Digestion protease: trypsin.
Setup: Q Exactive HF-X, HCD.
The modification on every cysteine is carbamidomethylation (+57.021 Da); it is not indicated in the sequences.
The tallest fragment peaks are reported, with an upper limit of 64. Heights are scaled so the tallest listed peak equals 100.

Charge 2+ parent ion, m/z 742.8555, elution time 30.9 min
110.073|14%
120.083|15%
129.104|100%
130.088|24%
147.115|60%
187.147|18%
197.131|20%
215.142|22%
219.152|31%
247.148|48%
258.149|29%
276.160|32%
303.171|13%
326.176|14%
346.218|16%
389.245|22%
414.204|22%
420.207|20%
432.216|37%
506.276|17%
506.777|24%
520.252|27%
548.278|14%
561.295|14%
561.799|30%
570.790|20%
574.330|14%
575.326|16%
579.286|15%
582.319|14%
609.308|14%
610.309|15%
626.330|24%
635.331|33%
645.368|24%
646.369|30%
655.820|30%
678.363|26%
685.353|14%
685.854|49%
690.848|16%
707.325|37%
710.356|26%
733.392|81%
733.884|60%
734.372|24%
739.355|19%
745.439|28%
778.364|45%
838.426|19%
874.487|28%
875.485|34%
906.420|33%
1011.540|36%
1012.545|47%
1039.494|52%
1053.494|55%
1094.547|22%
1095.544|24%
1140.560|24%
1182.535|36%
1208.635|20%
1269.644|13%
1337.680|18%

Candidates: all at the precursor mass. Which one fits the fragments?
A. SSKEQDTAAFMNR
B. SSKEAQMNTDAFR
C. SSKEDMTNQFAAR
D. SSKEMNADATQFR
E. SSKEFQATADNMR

E fits best. Matched b and y ion counts: 6 for A, 6 for B, 5 for C, 5 for D and 8 for E.

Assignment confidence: 0.99
Fragment matches:
| m/z | ion |
|---|---|
| 120.083 | immonium F |
| 303.171 | b3 |
| 414.204 | b4-H2O |
| 420.207 | y3 |
| 432.216 | b4 |
| 579.286 | b5 |
| 655.820 | y11^2+ |
| 707.325 | y6 |
| 778.364 | y7 |
| 906.420 | y8 |
| 1053.494 | y9 |
| 1182.535 | y10 |
Likely co-fragmented peptide: LTEQHEVAGQLEK (2+), giving y1 147.115, b2 215.142, y2 276.160, y3 389.245, y5 574.330, b5 609.308, y6 645.368